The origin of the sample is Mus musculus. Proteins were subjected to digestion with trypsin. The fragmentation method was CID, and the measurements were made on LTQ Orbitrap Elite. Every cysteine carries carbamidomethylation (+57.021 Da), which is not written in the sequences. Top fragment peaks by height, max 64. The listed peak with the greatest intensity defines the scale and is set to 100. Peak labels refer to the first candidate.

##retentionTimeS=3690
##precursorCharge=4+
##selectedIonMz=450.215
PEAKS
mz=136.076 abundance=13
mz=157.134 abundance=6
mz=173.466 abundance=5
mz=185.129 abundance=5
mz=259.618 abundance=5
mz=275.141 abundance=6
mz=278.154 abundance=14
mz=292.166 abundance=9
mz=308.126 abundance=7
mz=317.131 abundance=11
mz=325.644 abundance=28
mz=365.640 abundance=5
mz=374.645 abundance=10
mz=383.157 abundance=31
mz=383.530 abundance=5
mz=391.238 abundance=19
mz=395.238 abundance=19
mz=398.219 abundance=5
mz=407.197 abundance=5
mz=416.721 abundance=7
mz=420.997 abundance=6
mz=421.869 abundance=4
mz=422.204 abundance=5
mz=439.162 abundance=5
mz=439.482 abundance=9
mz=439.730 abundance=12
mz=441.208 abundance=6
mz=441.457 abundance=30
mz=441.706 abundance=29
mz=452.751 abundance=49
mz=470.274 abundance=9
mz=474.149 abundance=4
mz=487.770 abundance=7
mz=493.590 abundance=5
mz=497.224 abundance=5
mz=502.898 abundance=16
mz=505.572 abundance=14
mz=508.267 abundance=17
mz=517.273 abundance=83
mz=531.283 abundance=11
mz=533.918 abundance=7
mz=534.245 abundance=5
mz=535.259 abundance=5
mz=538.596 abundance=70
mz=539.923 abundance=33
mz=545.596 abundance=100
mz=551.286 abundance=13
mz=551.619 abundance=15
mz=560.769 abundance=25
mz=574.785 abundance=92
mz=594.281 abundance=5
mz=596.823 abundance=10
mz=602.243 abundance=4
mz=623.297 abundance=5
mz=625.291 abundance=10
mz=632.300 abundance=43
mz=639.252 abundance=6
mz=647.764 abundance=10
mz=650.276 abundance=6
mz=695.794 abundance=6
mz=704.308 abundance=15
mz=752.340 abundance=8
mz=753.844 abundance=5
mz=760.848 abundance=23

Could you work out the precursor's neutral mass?
1796.831 Da, where the mass equals 4 times (m/z − 1.00728).

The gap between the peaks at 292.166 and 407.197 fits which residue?
The spacing of 115.031 matches aspartate (D), whose residue mass is 115.027.

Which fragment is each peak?
y_13 3+ at 545.596 | y_9 2+ at 574.785 | y_8 2+ at 517.273 | y_7 2+ at 452.751 | y_10 2+ at 632.300 | b_6 2+ at 383.157 | b_5 2+ at 325.644 | b_12 2+ at 760.848 | y_6 2+ at 395.238 | y_3 at 391.238 | y_8-H2O 2+ at 508.267 | y_12 3+ at 502.898 | b_11 2+ at 704.308 | y_2 at 278.154 | Imm-Y at 136.076 | b_5-NH3 2+ at 317.131 | b_10 2+ at 647.764 | b_6-NH3 2+ at 374.645 | b_2 at 292.166 | b_12-NH3 2+ at 752.340 | b_5 at 650.276 | b_2-NH3 at 275.141 | b_10-NH3 2+ at 639.252 | b_11-NH3 2+ at 695.794 | b_3 at 407.197 | y_9 3+ at 383.530 | b_4-NH3 2+ at 259.618 | y_10-H2O 2+ at 623.297 | b_4 at 535.259 | y_12 2+ at 753.844 | y_10 3+ 13C at 422.204 | b_7-NH3 2+ at 439.162 | int(DQDD) at 474.149 | y_10 3+ at 421.869

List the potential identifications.
YKDQDDEDRELIMK
Reliability: confident

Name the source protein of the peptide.
Ribosome quality control complex subunit NEMF (Nemf, Q8CCP0), residues 872 to 885.

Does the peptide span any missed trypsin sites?
Yes, 2; the enzyme did not cut after K2 and R9.

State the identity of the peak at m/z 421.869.
For m/z 421.869, the assignment is y_10 3+: the last 10 residues (DDEDRELIMK), charge 3+.

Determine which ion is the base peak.
You are looking at y_13 3+ at m/z 545.596, which corresponds to the last 13 residues (KDQDDEDRELIMK), charge 3+.